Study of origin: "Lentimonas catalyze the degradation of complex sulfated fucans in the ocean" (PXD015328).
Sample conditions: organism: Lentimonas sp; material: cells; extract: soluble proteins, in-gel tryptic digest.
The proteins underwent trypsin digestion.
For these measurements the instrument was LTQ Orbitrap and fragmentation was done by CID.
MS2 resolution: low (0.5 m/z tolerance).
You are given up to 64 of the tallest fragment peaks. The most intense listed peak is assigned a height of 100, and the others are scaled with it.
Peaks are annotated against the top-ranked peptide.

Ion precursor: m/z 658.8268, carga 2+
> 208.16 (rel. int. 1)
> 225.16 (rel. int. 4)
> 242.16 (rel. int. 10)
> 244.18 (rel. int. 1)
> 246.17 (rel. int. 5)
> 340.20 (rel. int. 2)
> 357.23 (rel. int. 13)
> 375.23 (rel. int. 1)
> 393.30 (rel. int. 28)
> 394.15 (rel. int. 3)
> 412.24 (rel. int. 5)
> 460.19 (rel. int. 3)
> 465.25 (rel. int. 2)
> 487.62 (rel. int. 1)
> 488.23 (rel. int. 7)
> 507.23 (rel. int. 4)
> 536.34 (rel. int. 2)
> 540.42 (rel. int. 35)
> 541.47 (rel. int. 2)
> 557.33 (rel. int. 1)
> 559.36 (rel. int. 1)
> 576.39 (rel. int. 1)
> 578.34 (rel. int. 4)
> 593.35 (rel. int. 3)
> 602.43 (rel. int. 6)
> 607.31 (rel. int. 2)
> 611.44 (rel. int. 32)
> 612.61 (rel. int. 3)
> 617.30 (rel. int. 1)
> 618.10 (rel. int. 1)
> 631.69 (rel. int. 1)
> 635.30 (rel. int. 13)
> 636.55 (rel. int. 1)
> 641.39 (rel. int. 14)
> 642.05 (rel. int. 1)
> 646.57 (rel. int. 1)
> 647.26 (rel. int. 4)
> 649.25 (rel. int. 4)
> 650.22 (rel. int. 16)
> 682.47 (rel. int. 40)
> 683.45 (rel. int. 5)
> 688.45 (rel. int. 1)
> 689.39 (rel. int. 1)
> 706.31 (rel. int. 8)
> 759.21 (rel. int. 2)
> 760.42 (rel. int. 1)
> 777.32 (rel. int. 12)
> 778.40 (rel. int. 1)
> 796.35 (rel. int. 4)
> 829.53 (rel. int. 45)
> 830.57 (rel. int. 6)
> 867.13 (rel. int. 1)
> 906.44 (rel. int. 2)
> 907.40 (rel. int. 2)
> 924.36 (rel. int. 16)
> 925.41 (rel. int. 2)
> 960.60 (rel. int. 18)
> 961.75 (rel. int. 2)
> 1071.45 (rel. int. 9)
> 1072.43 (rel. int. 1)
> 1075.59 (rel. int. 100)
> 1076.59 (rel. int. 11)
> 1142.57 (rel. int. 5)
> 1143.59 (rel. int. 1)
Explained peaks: no ion series assigned
Sequence: no reliable match
Measured neutral mass: 1315.639 Da